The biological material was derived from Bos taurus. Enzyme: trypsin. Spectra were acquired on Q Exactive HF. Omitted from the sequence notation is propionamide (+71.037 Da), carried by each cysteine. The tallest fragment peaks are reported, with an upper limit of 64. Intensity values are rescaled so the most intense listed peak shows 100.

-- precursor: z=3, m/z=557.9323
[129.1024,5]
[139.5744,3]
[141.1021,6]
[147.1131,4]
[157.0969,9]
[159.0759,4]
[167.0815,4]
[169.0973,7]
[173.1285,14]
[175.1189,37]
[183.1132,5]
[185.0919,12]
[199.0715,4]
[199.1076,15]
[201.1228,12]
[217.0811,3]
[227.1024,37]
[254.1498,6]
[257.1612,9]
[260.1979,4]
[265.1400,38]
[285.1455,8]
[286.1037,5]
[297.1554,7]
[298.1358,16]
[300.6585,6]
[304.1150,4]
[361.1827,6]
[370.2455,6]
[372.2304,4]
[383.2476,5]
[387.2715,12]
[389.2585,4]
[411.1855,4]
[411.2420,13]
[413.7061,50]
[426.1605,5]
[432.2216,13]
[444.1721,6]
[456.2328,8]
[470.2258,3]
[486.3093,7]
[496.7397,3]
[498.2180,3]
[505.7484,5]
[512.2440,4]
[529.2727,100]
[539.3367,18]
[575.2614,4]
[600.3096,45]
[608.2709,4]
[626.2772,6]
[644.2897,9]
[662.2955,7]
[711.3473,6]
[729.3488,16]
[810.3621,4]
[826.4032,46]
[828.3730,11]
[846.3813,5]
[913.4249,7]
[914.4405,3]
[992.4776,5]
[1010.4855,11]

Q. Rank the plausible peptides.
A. LSASSESPSPEAPAADR
Chance of being right: 0.99

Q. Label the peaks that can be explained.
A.
int. AP-CO	141.1021
int. SP-CO	157.0969
int. SA	159.0759
int. SP-H2O	167.0815
int. AP	169.0973
a2	173.1285
y1	175.1189
b2-H2O	183.1132
int. SP	185.0919
int. SE-H2O	199.0715
int. PE-CO	199.1076
b2	201.1228
int. SE	217.0811
int. PE	227.1024
b3-H2O	254.1498
y5^2+	265.1400
int. SSE-H2O	286.1037
y6^2+	300.6585
int. SSE	304.1150
y3	361.1827
int. PSPE	411.1855
y8^2+	413.7061
y4	432.2216
y10-H2O^2+	496.7397
y10^2+	505.7484
y5-NH3	512.2440
y5	529.2727
b6	575.2614
y6	600.3096
b7-H2O	644.2897
b7	662.2955
y7-H2O	711.3473
y7	729.3488
y8	826.4032
b9-H2O	828.3730
b9	846.3813
y10-H2O	992.4776
y10	1010.4855